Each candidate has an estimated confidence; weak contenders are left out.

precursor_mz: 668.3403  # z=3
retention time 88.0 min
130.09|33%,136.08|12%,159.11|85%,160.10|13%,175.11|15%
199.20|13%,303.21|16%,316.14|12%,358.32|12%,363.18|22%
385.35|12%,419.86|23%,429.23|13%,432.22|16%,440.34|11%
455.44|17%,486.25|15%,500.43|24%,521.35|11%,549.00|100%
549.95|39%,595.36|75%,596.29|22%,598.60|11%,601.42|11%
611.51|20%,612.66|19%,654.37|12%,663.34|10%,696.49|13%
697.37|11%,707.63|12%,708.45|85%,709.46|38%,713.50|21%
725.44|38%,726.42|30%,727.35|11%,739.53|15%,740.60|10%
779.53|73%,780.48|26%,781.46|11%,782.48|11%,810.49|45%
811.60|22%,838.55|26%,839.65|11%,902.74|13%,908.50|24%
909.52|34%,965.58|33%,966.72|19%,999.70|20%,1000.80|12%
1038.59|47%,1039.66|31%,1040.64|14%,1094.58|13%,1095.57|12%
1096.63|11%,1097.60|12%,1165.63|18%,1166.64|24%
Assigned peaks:
136.08	imm Y
159.11	imm W
175.11	y1+
303.21	y2+
358.32	b3+
419.86	b8++
429.23	b4+
432.22	y3+
455.44	b9++
595.36	y4+
596.29	y4+ isotope
654.37	b6+
708.45	y5+
709.46	y5+ isotope
725.44	b7+
739.53	y12++
779.53	y6+
780.48	y6+ isotope
838.55	b8+
839.65	b8+ isotope
909.52	b9+
965.58	y7+
966.72	y7+ isotope
1038.59	b10+
1039.66	b10+ isotope
1094.58	y8+
1165.63	y9+
Interpretation: LPM[+15.9949]APQALAEWAIYEQR [0.99]
Calculated mass: 2001.9982 Da
Intensity explained: 53%
Cleavages seen: 14 of 16
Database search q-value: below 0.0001
From protein: Guanylate-binding protein, N-terminal domain-containing protein (TGME49_304990, A0A125YQM6)
Location: 774-790

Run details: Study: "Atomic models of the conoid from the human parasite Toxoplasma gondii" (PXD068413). The sample analysed here came from Toxoplasma gondii. The protein sample was treated with trypsin for digestion. Instrument = Orbitrap Eclipse. Fragment m/z values are accurate only to about 0.5.